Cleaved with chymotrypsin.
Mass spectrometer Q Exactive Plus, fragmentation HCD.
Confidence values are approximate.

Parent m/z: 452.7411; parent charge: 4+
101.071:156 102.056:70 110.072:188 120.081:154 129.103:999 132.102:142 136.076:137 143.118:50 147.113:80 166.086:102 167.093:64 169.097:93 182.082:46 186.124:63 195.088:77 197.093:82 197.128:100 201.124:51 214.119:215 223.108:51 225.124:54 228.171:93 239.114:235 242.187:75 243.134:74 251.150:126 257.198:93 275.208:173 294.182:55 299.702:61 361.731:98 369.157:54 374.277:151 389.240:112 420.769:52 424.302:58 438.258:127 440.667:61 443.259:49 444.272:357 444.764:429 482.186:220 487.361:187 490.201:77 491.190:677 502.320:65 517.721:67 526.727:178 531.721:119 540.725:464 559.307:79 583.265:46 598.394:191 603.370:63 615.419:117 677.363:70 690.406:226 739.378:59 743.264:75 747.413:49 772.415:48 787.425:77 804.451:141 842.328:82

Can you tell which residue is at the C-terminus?
Lysine, symbol K.

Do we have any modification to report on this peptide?
The answer is no.

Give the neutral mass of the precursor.
Multiplying (m/z − 1.00728) by 4 gives a neutral mass of 1806.935 Da.

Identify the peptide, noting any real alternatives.
THTMEHEDVIQIVKK
Estimated probability: 0.99
Other candidates: none found

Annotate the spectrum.
129.10 [y1-H2O]; 491.19 [b8^2+]; 540.73 [b9^2+]; 239.11 [b2]; 482.19 [b8-H2O^2+]; 598.39 [y5-NH3]; 110.07 [immonium H]; 487.36 [y4]; 275.21 [y2]; 101.07 [immonium Q]; 374.28 [y3]; 531.72 [b9-H2O^2+]; 615.42 [y5]; 257.20 [y2-H2O]; 147.11 [y1]; 102.06 [immonium E]; 299.70 [y5-NH3^2+]; 369.16 [b6^2+]